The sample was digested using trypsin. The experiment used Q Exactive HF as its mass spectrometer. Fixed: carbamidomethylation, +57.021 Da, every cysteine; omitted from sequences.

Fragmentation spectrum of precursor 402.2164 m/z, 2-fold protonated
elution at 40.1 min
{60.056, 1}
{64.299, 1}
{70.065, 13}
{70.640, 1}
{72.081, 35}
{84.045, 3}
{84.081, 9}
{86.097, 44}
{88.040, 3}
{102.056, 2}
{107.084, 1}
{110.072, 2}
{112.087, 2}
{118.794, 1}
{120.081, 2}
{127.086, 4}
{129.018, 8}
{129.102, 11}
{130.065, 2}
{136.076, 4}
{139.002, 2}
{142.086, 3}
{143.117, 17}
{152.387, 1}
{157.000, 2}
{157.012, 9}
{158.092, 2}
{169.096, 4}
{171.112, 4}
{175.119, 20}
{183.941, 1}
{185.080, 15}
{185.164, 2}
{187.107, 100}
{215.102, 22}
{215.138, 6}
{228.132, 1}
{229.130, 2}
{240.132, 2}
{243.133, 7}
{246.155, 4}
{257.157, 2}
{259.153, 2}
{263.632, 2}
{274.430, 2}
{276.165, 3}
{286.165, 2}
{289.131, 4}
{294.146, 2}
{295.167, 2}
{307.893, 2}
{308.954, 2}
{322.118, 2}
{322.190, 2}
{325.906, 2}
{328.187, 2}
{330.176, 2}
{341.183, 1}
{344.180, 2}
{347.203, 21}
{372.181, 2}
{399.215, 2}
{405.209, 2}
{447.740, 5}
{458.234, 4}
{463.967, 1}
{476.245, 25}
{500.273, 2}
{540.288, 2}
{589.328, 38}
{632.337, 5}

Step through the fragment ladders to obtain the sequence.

Precursor m/z 402.2164, charge 2+, neutral mass 802.418 Da.

The y ladder begins at 19.018 (water plus a proton) and is read from the C-terminus:
y1 175.119: +156.101 = R
y2 246.155: +71.036 = A
y3 347.203: +101.048 = T
y4 476.245: +129.042 = E
y5 589.328: +113.083 = L/I
Delta (MH+ - last y): 214.10 = a mass that would fit D + V

b ladder, starting at 1.007 for a proton, read from the N-terminus:
b2 215.102: +214.095 = a mass that would fit D + V
b3 328.187: +113.085 = L/I

That gives [214.095]LETAR; these steps do not settle the rest. Each L may be isoleucine.

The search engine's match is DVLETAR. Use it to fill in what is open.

DV accounts for the 214.095 gap (calc. 214.095).
Its calculated mass is 802.418 Da, and the precursor gives 802.418.

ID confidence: 99%
Peak annotations:
- 72.081: imm V
- 84.045: imm E-H2O
- 86.097: imm L/I
- 88.040: a(1)
- 102.056: imm E
- 112.087: imm R-NH3
- 158.092: y(1)-NH3
- 175.119: y(1)
- 187.107: a(2)
- 215.102: b(2)
- 215.138: LE-CO internal
- 229.130: y(2)-NH3
- 243.133: LE internal
- 246.155: y(2)
- 286.165: y(5)-H2O 2+
- 295.167: y(5) 2+
- 328.187: b(3)
- 330.176: y(3)-NH3
- 344.180: LET internal
- 347.203: y(3)
- 458.234: y(4)-H2O
- 476.245: y(4)
- 589.328: y(5)